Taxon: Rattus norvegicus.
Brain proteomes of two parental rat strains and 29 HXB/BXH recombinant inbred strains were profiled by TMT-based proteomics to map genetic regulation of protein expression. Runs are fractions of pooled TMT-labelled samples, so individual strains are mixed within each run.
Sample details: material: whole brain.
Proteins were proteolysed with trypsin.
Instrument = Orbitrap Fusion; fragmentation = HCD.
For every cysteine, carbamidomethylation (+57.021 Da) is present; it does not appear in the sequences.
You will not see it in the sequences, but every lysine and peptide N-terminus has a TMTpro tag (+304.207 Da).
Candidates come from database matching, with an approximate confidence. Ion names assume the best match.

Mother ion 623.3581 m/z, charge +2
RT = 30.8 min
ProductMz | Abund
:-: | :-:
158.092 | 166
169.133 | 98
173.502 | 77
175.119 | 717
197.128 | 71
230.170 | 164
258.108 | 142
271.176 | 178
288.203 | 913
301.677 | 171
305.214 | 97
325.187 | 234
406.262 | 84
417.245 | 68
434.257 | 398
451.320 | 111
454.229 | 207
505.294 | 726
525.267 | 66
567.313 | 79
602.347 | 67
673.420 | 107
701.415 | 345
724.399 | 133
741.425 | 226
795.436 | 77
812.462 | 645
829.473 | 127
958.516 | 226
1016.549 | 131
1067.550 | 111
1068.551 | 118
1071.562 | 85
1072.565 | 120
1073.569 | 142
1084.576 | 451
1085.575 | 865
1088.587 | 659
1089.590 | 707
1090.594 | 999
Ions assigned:
158.092,y1-17
169.133,internal PV-28
175.119,y1
197.128,internal PV
258.108,internal QE
271.176,y2-17
288.203,y2
305.214,cleaved tag
325.187,internal PVQ
406.262,a1
417.245,y3
434.257,b1
454.229,internal PVQE
505.294,b2
567.313,internal PVQEL
602.347,b3
673.420,a4
701.415,b4
724.399,y6-17
741.425,y6
795.436,y7-17
812.462,y7
829.473,b5
958.516,b6
Peptide candidates:
- EAPVQELR - 99%
Chemical formula: C48[13C]7H93N13[15N]2O17
Calculated monoisotopic mass: 1244.7049 Da
Cleavages seen: 7 of 7
Order taken from the database: none